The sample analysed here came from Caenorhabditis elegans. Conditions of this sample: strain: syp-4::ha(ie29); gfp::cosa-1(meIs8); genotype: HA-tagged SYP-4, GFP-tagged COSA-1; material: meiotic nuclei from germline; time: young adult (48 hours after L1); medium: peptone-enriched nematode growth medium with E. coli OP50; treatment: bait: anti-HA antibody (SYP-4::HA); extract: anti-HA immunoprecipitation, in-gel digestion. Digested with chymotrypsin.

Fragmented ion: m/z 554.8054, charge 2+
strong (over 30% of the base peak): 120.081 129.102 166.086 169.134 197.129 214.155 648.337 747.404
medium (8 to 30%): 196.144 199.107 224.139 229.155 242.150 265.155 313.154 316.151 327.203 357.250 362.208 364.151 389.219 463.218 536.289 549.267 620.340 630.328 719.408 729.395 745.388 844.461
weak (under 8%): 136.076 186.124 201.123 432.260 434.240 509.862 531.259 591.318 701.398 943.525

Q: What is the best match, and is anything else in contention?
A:
  GKFTDVVPVF	0.99

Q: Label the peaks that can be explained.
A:
120.081: Imm-F
166.086: y1
169.134: internal VP-CO
186.124: b2
197.129: internal VP
265.155: y2
316.151: internal TDV
362.208: y3
364.151: internal FTD
434.240: b4
463.218: internal FTDV
531.259: b5-H2O
549.267: b5
620.340: a6
630.328: b6-H2O
648.337: b6
719.408: a7
729.395: b7-H2O
747.404: b7
844.461: b8
943.525: b9

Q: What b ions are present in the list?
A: b2, b4, b5, b6, b7, b8 and b9.